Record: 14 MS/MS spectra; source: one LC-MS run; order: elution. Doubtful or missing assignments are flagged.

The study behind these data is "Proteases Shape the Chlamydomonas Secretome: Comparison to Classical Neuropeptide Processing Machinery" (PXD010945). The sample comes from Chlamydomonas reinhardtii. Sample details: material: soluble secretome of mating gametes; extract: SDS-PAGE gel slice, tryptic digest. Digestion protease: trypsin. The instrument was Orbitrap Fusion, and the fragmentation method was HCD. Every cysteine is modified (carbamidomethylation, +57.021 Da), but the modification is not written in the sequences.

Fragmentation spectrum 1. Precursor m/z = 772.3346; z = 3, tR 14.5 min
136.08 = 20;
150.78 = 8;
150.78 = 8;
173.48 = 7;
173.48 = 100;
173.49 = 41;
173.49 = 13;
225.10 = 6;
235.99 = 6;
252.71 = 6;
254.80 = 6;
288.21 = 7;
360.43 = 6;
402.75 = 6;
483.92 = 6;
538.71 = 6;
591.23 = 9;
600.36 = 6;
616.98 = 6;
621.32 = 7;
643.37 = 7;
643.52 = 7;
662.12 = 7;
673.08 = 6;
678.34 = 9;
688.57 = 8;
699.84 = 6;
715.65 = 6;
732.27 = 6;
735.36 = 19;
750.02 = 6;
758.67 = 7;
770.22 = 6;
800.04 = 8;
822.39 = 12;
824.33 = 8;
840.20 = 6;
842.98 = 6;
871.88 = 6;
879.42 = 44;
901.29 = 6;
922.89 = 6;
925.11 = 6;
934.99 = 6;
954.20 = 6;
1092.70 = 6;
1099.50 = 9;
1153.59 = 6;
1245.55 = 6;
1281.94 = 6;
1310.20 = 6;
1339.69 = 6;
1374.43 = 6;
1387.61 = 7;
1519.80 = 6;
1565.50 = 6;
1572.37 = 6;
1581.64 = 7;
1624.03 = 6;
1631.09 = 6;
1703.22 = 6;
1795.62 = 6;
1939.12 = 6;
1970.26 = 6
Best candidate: unknown

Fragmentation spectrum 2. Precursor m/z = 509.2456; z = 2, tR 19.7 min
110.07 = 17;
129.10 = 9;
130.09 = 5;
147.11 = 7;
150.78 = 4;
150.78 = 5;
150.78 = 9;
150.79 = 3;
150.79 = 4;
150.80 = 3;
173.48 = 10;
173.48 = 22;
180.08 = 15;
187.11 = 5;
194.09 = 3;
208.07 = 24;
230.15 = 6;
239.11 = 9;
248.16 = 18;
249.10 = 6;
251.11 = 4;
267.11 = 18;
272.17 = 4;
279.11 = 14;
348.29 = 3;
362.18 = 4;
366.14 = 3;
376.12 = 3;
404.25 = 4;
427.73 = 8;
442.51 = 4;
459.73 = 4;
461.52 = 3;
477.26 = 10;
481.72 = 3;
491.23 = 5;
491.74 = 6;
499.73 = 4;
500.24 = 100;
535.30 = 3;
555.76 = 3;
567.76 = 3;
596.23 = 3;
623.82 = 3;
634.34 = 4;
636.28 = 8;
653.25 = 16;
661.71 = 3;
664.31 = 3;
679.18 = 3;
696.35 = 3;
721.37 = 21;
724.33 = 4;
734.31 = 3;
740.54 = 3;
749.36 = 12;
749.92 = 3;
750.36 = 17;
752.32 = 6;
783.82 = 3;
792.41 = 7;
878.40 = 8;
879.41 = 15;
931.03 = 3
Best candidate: no reliable match

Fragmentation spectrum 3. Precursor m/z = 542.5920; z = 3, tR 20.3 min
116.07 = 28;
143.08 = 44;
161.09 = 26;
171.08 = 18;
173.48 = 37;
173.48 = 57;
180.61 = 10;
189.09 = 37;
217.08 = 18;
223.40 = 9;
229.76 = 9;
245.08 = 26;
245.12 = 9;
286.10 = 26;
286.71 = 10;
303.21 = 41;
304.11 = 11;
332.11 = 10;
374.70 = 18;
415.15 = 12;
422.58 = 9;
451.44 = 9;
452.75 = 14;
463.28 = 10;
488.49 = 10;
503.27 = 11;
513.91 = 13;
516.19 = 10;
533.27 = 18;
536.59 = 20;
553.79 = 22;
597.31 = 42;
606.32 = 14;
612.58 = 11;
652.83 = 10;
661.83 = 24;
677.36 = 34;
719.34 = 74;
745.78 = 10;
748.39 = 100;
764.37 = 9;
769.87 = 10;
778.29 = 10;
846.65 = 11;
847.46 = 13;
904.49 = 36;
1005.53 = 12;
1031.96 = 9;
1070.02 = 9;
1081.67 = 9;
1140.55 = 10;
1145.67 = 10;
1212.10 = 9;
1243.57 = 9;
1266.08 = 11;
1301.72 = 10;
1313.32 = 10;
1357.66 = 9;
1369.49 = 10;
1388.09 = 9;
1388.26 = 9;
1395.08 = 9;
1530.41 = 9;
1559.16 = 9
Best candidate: no reliable match

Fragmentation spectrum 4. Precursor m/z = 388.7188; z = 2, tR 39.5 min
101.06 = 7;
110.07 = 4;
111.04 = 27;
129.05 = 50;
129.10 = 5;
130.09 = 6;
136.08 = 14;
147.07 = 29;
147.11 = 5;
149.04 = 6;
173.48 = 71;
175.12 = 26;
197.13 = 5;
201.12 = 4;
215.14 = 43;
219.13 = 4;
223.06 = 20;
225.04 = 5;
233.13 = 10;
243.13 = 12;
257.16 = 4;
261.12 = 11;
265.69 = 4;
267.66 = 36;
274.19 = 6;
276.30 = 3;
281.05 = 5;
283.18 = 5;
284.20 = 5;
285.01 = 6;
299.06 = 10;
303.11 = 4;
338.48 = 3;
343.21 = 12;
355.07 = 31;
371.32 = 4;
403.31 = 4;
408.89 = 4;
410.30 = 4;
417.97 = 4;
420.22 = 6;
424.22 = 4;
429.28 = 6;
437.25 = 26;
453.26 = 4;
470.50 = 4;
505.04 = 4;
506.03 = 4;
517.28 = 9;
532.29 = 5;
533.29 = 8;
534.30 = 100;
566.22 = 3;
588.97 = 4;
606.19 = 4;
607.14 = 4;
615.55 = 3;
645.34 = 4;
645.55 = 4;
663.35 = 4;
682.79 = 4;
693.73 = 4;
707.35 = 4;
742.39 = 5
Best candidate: unknown

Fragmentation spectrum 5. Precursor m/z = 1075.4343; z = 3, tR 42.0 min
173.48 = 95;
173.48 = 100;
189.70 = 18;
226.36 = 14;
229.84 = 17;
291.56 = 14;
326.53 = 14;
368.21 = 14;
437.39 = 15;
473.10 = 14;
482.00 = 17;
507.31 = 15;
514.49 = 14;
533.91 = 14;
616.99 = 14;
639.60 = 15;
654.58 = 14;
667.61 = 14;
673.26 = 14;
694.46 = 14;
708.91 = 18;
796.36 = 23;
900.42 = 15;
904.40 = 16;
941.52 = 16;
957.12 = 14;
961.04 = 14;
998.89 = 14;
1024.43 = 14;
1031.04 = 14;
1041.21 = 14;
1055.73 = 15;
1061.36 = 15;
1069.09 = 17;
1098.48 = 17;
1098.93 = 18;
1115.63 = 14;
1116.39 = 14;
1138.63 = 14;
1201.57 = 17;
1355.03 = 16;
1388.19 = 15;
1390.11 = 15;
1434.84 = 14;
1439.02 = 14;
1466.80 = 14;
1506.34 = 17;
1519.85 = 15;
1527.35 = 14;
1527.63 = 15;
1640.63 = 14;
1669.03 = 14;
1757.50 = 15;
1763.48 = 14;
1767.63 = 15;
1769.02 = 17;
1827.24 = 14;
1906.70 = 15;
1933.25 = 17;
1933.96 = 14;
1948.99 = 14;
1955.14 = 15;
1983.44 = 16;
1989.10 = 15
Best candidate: unassigned

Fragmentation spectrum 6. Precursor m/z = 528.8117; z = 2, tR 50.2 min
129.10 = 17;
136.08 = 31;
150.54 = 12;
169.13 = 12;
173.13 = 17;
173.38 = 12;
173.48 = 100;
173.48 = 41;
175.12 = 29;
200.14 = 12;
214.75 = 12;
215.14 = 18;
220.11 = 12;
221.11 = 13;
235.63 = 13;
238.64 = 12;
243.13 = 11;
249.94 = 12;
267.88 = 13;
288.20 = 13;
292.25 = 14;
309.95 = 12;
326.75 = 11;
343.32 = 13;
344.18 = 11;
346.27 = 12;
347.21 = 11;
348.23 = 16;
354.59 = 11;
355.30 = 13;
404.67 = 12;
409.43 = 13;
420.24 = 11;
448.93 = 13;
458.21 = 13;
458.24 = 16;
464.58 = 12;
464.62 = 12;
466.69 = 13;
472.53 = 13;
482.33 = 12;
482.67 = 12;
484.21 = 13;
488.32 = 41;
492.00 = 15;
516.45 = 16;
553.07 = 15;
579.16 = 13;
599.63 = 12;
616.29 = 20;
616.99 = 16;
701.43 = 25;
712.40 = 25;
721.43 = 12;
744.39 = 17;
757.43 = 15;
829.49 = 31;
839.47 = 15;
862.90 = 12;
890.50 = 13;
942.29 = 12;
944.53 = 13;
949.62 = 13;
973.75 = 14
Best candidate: INQNVTVLR (prob. 0.80)
Fragment matches: {"y4": 488.32, "y7": 829.49, "y1": 175.12, "y6": 701.43, "y2": 288.20, "a2": 200.14}

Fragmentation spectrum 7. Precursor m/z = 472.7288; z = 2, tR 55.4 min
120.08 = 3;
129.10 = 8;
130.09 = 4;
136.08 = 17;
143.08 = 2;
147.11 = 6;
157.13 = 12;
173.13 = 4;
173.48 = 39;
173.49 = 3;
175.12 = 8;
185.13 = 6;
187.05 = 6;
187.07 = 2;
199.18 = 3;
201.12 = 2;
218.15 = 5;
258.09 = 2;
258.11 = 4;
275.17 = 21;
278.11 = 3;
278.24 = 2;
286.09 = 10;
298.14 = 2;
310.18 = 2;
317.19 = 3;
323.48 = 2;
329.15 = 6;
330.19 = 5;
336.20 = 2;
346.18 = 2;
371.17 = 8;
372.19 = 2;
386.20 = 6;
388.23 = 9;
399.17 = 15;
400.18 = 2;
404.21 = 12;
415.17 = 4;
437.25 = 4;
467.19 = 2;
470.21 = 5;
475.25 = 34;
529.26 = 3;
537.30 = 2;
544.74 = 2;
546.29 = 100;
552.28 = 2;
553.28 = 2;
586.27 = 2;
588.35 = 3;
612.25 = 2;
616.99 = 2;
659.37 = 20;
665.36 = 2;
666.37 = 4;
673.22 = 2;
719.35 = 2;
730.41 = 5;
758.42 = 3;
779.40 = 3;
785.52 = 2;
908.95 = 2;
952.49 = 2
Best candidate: unidentified

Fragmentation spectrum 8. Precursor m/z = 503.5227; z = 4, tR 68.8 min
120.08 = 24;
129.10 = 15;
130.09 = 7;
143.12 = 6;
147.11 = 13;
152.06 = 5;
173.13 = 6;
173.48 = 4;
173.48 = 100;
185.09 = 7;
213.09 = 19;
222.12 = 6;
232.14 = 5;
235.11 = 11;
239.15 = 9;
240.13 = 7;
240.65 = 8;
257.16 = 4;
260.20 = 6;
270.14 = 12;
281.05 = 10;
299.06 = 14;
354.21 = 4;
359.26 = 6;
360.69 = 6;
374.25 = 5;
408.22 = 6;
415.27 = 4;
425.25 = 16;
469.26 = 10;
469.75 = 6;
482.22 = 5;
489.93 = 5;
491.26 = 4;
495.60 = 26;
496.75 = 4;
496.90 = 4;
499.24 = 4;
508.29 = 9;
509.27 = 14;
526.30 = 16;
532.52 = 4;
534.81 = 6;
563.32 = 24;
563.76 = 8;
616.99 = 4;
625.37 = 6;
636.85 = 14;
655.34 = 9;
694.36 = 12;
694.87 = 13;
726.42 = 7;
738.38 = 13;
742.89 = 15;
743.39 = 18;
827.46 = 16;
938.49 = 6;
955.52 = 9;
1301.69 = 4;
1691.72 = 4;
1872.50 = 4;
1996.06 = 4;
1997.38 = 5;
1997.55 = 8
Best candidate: unidentified

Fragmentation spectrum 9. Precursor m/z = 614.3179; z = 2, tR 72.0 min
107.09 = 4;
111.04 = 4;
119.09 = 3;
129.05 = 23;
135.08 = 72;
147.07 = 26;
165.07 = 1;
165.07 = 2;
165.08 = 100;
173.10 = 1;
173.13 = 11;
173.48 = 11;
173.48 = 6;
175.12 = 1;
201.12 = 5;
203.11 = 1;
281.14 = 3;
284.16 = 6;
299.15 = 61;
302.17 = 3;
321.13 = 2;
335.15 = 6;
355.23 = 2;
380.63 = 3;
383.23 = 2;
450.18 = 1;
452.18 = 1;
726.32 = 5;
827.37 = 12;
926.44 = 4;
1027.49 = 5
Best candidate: unidentified

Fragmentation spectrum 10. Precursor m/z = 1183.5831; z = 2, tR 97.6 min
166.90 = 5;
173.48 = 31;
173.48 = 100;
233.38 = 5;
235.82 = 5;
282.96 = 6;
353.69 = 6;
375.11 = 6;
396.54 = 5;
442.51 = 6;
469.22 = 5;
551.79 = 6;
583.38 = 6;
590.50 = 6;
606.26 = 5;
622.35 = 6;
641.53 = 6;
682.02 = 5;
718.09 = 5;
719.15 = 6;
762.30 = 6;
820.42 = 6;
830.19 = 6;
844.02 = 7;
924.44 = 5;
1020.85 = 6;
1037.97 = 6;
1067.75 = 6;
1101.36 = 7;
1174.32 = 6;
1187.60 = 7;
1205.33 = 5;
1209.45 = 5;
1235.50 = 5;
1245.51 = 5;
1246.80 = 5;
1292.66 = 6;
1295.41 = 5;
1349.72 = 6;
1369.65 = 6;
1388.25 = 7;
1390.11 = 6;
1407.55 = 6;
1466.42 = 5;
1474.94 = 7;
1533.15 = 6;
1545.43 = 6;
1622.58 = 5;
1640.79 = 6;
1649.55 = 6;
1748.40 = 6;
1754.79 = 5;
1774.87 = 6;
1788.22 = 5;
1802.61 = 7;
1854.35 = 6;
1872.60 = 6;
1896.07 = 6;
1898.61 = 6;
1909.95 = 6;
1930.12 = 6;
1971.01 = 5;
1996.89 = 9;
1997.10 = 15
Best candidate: no reliable match

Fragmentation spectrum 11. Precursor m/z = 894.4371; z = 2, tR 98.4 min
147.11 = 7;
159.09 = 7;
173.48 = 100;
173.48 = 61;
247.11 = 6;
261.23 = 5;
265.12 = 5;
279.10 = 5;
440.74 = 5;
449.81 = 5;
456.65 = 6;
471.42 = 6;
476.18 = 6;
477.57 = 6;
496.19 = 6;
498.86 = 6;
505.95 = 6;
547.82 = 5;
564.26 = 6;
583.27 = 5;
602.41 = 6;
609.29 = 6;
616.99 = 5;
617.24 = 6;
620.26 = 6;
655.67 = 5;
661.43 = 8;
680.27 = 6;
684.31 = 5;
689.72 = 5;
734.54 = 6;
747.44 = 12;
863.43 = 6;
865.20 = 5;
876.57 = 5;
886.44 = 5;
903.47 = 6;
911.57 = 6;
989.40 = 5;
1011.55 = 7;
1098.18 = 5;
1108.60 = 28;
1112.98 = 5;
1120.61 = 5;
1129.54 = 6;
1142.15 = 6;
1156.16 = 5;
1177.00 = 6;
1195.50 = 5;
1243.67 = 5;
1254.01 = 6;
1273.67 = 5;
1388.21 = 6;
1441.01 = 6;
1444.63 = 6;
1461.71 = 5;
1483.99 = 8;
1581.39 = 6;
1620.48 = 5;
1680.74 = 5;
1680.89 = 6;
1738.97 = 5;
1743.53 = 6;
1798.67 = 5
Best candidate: EYSNWPTYPQLYVK (prob. 0.80)
Fragment matches: {"y9": 1108.60, "y6": 747.44, "y8": 1011.55, "y1": 147.11, "imm W": 159.09, "b5": 680.27, "b4-H2O": 476.18, "a2": 265.12}

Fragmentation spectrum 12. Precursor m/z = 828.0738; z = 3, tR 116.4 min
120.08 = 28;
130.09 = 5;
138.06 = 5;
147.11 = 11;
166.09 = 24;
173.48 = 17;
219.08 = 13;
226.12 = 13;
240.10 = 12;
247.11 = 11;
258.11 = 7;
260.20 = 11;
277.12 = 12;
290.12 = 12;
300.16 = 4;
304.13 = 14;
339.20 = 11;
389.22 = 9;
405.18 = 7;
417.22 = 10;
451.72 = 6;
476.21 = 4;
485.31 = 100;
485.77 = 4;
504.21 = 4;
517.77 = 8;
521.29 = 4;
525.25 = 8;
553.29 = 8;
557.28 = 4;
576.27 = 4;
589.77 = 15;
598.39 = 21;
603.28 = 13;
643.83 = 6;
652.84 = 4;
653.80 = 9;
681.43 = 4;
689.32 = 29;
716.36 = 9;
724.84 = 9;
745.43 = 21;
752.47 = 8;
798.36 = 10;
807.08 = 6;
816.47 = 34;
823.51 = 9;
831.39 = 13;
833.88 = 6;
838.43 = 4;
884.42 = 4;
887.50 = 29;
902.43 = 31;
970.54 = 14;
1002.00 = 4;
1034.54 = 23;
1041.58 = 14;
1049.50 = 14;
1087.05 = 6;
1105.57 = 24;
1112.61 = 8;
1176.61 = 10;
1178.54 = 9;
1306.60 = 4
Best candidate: GGM(ox)LSSQGVSPAFAAAASAM(ox)AKAAAAR (prob. 0.60)
Fragment matches: {"imm F": 120.08, "y12": 1105.57, "y11": 1034.54, "y12-CH4SO": 1041.58, "y11-CH4SO": 970.54, "y13": 1176.61, "y13-CH4SO": 1112.61, "y12 2+": 553.29, "y11 2+": 517.77, "b14": 1306.60, "y11-CH4SO 2+": 485.77, "y12-CH4SO 2+": 521.29, "y22-H2O 2+": 1002.00}

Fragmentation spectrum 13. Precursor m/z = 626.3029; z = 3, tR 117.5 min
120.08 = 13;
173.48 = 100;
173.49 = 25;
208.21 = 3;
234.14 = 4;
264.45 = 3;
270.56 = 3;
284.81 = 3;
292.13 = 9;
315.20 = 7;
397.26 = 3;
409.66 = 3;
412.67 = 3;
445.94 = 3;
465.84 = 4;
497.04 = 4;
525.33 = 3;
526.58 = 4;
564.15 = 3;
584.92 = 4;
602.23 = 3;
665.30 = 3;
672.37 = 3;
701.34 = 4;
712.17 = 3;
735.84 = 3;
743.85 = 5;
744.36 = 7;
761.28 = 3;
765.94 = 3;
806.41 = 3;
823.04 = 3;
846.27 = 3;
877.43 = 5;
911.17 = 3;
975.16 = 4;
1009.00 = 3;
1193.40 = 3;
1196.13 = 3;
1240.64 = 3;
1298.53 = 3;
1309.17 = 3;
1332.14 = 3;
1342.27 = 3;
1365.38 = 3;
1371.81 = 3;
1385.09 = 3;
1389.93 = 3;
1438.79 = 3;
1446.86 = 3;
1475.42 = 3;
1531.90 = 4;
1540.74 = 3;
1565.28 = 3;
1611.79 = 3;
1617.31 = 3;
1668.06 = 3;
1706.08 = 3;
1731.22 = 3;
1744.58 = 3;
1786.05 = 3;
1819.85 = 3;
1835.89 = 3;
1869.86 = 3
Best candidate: unassigned

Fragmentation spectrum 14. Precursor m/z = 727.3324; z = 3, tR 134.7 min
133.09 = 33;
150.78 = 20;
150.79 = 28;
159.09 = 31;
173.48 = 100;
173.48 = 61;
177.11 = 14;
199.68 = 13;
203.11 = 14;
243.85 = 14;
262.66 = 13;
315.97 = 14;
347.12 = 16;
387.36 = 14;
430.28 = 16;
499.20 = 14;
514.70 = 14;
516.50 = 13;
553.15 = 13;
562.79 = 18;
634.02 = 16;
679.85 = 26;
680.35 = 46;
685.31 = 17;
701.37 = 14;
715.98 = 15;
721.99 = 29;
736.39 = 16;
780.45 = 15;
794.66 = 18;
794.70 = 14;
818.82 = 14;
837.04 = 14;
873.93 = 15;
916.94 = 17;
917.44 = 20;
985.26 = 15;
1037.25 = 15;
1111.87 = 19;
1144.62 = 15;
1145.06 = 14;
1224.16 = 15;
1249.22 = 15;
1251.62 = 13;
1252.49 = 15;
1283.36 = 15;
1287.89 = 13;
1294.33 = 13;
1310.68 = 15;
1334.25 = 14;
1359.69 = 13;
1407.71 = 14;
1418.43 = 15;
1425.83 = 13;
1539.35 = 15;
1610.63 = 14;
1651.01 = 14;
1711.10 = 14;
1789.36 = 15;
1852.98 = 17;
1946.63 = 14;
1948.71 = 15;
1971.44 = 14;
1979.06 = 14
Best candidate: not identified